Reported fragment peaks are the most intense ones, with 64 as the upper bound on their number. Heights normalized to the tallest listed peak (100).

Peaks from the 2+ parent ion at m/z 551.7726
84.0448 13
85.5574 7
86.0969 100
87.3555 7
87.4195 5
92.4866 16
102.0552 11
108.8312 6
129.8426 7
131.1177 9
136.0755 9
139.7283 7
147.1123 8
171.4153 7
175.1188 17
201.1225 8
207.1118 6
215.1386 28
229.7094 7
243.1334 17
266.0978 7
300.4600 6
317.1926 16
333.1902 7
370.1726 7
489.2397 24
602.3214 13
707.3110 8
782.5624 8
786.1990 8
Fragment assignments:
  175.1188 y1
  317.1926 y3
  489.2397 y5
  602.3214 y6
  243.1334 b2
  215.1386 a2
  84.0448 Imm-E-H2O
  86.0969 Imm-L/I
  102.0552 Imm-E
Suggested sequence: IEEELGDAAR
Confidence: 99%
Runners-up: none close
PTMs: none | Calculated mass: 1101.5302 Da | From protein: phosphopyruvate hydratase (eno1b, A0A671XLB5) | Residues: 469-478 | Organism: Sparus aurata | Precursor neutral mass: 1101.531 Da | Order not fixed by the main ion series: I1-E2, G6-D7

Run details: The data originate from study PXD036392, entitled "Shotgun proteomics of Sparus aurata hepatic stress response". The sample material stems from Sparus aurata. Label-free shotgun proteomics of gilthead seabream liver to characterise the hepatic stress response. Three separate trials (overcrowding, repeated net handling with air exposure, and hypoxia) each compared a control group with a challenged group in triplicate tanks, with two fish sampled per tank. Sample details: material: liver; trial: net handling; time: 45 days. Peptides were produced with trypsin as the protease. MS/MS acquired on Q Exactive.